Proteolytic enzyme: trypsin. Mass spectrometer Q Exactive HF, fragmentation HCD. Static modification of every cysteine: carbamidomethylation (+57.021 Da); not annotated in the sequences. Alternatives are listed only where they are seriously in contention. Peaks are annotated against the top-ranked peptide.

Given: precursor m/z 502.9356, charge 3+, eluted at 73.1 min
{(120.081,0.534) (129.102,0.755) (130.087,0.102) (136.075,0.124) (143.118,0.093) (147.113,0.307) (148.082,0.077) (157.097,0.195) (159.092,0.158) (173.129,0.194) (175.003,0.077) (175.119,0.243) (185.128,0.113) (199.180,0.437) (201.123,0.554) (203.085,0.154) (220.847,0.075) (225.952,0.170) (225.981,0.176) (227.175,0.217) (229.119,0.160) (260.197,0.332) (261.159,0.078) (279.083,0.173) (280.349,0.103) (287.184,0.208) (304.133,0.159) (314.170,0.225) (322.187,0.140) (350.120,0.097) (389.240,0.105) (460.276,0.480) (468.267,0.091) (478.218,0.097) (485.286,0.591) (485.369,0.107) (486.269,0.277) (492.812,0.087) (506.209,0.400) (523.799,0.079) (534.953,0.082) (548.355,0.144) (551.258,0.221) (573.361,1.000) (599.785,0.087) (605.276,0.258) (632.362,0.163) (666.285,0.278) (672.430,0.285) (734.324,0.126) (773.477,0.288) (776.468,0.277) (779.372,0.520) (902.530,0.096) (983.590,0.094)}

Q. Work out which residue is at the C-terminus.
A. K = lysine.

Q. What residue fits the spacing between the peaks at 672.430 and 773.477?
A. Gap 101.047: threonine (T), residue mass 101.048.

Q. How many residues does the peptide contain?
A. Residue count: 14.

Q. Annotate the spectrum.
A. 147.113 (y1 +K); 260.197 (y2 +L); 389.240 (y3 +E); 460.276 (y4 +A); 573.361 (y5 +I); 287.184 (y5++); 672.430 (y6 +V); 773.477 (y7 +T); 157.097 (b2 +GV); 304.133 (b3 +M(+15.99)); 506.209 (b5 +MA); 605.276 (b6 +V); 734.324 (b7 +E); 130.087 (y1-NH3); 129.102 (a2); 478.218 (a5); 173.129 (internal TV-CO); 185.128 (internal IA); 201.123 (internal TV); 203.085 (internal MA); 229.119 (internal VE); 279.083 (internal M(+15.99)M); 314.170 (internal IAE); 350.120 (internal M(+15.99)MA)

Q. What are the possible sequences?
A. GVM(+15.99)MAVETVIAELK, probability 90% / GVMM(+15.99)AVETVIAELK, probability 5%